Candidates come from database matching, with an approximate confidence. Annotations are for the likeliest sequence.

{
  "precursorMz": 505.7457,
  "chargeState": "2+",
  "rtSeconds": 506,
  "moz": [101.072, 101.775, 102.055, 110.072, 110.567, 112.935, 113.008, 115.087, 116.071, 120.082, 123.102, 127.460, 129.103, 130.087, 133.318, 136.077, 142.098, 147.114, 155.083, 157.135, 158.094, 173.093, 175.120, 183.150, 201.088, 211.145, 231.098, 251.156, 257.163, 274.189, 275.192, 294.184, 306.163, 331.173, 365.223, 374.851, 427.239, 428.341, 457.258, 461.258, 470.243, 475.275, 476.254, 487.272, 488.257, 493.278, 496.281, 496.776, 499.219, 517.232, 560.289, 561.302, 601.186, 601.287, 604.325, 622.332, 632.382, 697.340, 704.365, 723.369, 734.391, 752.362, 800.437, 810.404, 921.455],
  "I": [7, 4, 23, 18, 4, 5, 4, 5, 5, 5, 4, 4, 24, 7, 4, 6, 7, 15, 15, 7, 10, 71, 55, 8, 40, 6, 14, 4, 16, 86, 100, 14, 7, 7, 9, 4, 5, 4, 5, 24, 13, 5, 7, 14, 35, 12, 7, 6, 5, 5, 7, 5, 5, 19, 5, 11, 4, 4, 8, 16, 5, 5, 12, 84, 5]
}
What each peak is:
ion	m/z
y1	147.114
y2	294.184
y3	365.223
y4	493.278
y6	723.369
y7	810.404
b2	201.088
y1-H2O	129.103
y1-NH3	130.087
y4-NH3	476.254
a2	173.093
imm(Q)	101.072
imm(E)	102.055
imm(F)	120.082
Candidate: AESTEQAFK (0.99)
Modified residues: none | Molecular formula: C43H67N11O17 | Calculated mass: 1009.4716 Da | Mass error: +5.1 ppm | From protein: 2-dehydro-3-deoxy-phosphogluconate aldolase (DEACI_0491, A0A8S0X7E2) | Species: Acididesulfobacillus acetoxydans

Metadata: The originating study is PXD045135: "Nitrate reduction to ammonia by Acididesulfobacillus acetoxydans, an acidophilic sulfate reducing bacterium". Source species: Acididesulfobacillus acetoxydans. Sample conditions: strain: DSM 29876; material: cells; medium: anoxic basal medium with glycerol and yeast extract; time: mid-exponential phase; treatment: nitrate as electron acceptor (20 mM nitrate). Protease: trypsin. MS instrument: Orbitrap Exploris 480 | fragmentation: HCD.